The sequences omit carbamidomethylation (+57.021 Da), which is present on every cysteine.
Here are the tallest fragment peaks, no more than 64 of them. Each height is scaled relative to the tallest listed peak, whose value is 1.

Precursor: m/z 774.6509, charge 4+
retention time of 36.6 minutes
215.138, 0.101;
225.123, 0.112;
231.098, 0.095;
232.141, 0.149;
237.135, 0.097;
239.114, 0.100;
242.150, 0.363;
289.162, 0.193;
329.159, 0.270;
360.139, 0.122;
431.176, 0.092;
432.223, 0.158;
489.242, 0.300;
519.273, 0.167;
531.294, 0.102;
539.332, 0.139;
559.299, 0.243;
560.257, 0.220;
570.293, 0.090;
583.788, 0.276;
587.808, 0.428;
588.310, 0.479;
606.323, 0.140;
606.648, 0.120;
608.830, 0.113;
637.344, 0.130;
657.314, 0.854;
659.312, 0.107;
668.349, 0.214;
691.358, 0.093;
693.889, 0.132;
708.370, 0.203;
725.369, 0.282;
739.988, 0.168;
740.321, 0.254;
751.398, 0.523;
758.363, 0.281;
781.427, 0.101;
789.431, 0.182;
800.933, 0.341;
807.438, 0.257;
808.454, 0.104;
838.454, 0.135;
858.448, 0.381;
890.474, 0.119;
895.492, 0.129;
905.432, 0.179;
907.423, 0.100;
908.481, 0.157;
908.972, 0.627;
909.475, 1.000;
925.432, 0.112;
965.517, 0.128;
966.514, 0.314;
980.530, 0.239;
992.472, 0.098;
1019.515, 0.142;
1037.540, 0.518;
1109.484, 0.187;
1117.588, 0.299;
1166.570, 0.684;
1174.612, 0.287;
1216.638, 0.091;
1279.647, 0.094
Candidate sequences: unknown

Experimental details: The sample originates from Homo sapiens. The sample: strain: HepG2; material: cells; genotype: overexpression of Flag/SBP-tagged PHF2; extract: streptavidin affinity pull-down; treatment: bait: Flag/SBP-PHF2. Proteins were proteolysed with trypsin. Tandem mass spectra were obtained on Q Exactive by means of HCD fragmentation.